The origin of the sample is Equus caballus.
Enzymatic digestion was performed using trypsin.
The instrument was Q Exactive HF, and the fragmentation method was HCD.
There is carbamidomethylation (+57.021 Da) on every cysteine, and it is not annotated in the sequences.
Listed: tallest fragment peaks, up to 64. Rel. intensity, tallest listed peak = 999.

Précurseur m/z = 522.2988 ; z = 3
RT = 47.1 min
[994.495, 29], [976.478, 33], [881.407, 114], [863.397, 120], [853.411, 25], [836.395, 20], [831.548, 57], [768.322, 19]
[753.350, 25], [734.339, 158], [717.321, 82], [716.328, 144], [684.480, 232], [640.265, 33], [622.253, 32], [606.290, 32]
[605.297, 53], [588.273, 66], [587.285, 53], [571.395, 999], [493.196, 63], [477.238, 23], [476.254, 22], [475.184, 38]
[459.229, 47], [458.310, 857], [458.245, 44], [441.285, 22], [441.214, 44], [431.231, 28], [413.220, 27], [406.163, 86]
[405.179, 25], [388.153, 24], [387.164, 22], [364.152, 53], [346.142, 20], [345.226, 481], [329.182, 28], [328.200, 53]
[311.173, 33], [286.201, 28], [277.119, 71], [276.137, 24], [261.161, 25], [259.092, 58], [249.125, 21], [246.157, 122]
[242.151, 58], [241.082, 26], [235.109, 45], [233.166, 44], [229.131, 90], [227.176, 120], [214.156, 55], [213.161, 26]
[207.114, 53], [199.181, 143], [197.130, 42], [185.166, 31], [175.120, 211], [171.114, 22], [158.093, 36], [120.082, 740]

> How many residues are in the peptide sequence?
The peptide has 13 residues.

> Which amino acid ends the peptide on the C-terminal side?
R, that is, arginine.

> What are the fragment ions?
120.082 = imm F, 158.093 = y1-NH3, 171.114 = int(VA), 175.120 = y1, 185.166 = int(LV-CO), 199.181 = int(II-CO), 207.114 = int(SF-CO), 213.161 = int(LV), 214.156 = a2, 227.176 = int(II), 229.131 = y2-NH3, 233.166 = int(FI-CO), 235.109 = int(SF), 241.082 = int(EE-H2O), 242.151 = b2, 246.157 = y2, 249.125 = int(FE-CO), 259.092 = int(EE), 261.161 = int(FI), 277.119 = int(FE), 286.201 = y5^2, 311.173 = b3-H2O, 328.200 = y3-NH3, 329.182 = b3, 345.226 = y3, 346.142 = int(SFE-H2O), 364.152 = int(SFE), 388.153 = int(FEE-H2O), 406.163 = int(FEE), 441.285 = y4-NH3, 458.245 = b4-H2O, 458.310 = y4, 459.229 = b4-NH3, 476.254 = b4, 477.238 = int(LSFE), 493.196 = int(SFEE), 571.395 = y5, 587.285 = b5-H2O, 588.273 = b5-NH3, 605.297 = b5, 684.480 = y6, 716.328 = b6-H2O, 734.339 = b6, 831.548 = y7, 853.411 = a7, 863.397 = b7-H2O, 881.407 = b7, 976.478 = b8-H2O, 994.495 = b8

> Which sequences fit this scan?
QLSFEEFIILVAR
Estimated confidence: high, 99%
Other candidates: none

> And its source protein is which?
Protein S100-A9 (S100A9, A0A9L0SP56), residues 196 to 208.

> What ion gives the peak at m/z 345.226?
The peak at m/z 345.226 is y3: the last 3 residues (VAR), charge 1+.

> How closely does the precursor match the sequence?
Against the calculated m/z of 522.2960, the error is +5.4 ppm.